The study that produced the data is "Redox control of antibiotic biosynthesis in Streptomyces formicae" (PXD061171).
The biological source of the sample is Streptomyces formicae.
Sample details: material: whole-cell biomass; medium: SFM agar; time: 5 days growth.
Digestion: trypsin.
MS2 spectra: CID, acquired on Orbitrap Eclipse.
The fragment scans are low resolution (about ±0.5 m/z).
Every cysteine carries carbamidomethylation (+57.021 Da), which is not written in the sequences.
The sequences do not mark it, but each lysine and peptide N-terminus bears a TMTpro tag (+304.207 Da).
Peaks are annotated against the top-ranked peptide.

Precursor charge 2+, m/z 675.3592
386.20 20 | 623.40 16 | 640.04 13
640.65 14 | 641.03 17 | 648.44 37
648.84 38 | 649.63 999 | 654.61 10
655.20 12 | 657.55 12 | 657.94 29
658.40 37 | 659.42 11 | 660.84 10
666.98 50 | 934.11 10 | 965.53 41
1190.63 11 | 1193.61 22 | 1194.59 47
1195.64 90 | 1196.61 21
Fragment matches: nothing assigned
Best candidate: no confident match
Precursor neutral mass: 1348.704 Da